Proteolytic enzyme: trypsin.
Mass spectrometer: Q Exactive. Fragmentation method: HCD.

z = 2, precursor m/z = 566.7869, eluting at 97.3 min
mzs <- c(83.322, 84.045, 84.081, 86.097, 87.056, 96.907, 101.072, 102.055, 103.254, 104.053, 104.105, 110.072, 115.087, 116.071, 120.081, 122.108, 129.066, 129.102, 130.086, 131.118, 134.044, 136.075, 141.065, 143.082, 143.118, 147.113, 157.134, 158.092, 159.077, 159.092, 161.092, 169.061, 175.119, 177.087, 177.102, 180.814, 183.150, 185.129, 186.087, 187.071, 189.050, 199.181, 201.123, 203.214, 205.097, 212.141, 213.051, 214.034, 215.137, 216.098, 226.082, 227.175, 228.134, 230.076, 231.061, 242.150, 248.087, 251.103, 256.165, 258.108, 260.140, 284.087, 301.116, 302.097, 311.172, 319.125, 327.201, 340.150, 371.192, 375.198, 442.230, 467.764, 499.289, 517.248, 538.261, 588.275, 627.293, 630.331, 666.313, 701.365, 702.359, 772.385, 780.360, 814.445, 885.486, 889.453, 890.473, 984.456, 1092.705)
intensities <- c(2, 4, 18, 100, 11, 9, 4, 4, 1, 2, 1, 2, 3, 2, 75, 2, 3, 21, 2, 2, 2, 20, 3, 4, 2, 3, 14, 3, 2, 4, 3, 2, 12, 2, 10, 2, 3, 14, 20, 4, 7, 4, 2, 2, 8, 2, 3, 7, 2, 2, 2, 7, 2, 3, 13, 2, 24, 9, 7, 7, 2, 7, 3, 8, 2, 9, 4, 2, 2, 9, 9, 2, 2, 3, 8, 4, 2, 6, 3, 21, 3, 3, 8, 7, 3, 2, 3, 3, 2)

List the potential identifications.
MKDAAIAIAND
Estimated confidence: 99%

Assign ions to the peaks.
84.081 (immonium K-NH3); 86.097 (immonium L/I); 87.056 (immonium N); 104.053 (immonium M); 134.044 (y1); 230.076 (y2-H2O); 231.061 (y2-NH3); 248.087 (y2); 256.165 (internal AAI); 258.108 (internal DAA); 260.140 (b2); 301.116 (y3-H2O); 302.097 (y3-NH3); 319.125 (y3); 327.201 (internal AAIA); 371.192 (internal DAAI); 517.248 (b5); 630.331 (b6); 701.365 (b7); 814.445 (b8); 885.486 (b9)

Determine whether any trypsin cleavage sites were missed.
Missed sites: 1, after K2.